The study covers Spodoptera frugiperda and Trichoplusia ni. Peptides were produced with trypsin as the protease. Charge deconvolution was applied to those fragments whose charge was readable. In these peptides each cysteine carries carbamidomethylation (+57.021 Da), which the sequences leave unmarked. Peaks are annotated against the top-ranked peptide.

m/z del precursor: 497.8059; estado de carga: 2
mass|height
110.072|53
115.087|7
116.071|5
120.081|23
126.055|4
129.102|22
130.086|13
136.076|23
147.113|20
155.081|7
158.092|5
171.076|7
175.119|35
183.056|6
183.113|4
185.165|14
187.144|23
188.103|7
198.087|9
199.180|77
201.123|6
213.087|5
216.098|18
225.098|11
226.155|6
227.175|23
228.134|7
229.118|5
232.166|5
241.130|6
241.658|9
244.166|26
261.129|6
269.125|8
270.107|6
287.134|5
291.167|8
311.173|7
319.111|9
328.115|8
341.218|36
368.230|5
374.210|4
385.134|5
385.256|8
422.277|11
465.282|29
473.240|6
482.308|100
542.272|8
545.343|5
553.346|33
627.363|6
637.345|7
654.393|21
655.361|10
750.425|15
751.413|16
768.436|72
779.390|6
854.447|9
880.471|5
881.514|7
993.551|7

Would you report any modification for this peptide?
No, none.

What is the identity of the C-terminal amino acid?
R, that is, arginine.

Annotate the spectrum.
- y1 +R, 175.119
- y3 +PL, 385.256
- y4 +P, 482.308
- y4 2+, 241.658
- y5 +A, 553.346
- y6 +T, 654.393
- y7 +N, 768.436
- y8 +L, 881.514
- b2 +LL, 227.175
- b3 +N, 341.218
- y1-NH3, 158.092
- y3-NH3, 368.230
- y4-NH3, 465.282
- y7-H2O, 750.425
- y7-NH3, 751.413
- a2, 199.180
- internal-NT-CO, 188.103
- internal-NT-H2O, 198.087
- internal-NT, 216.098
- internal-LN, 228.134
- internal-NTA-H2O, 269.125
- internal-NTA, 287.134

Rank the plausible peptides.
{"LLNTAPPLR": 0.99}

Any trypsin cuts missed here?
Missed sites: 0.